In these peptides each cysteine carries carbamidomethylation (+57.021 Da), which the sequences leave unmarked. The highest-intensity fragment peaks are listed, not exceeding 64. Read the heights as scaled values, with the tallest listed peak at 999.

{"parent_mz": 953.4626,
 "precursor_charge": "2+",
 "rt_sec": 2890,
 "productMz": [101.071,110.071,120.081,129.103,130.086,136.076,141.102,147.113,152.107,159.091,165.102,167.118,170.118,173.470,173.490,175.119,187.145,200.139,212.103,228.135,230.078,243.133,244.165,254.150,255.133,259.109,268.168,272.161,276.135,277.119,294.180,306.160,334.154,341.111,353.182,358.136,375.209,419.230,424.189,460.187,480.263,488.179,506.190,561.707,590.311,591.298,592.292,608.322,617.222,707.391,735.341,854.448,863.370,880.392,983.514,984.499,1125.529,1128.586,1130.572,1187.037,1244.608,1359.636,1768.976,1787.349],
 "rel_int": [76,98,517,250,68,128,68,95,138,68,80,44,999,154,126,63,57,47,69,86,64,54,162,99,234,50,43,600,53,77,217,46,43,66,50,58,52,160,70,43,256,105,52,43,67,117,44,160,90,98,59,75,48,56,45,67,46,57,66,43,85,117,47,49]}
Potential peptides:
#1 GK[hydroxyisobutyryl]FQDNFEFVQWFK (90%)
Modifications: hydroxyisobutyrylation on K2
Elemental formula: C93H124N20O24
Mass error: +0.5 ppm
Protein: Microtubule-associated protein RP/EB family member 1 (Mapre1, Q61166)
Residues: 99-112
Measured neutral mass: 1904.911 Da
Ions assigned:
* 101.07 = immonium Q
* 120.08 = immonium F
* 129.10 = y(1)-H2O
* 130.09 = y(1)-NH3
* 147.11 = y(1)
* 159.09 = immonium W
* 200.14 = internal VQ-CO
* 228.14 = internal VQ
* 230.08 = internal DN
* 244.17 = a(2)
* 254.15 = b(2)-H2O
* 255.13 = b(2)-NH3
* 259.11 = internal FE-H2O
* 272.16 = b(2)
* 276.14 = internal FQ
* 277.12 = internal FE
* 294.18 = y(2)
* 306.16 = internal WF-CO
* 334.15 = internal WF
* 358.14 = internal QDN
* 419.23 = b(3)
* 424.19 = internal FEF
* 480.26 = y(3)
* 506.19 = internal DNFE
* 590.31 = y(4)-H2O
* 591.30 = y(4)-NH3
* 608.32 = y(4)
* 707.39 = y(5)
* 735.34 = y(11)-H2O^2
* 854.45 = y(6)
* 983.51 = y(7)
* 1130.57 = y(8)
* 1244.61 = y(9)
* 1359.64 = y(10)

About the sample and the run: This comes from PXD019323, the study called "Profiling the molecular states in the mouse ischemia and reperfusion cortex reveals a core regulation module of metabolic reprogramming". In terms of species, the sample is from Mus musculus. Peptides were generated by digestion with trypsin. Instrument: Q Exactive Plus (fragmentation by HCD).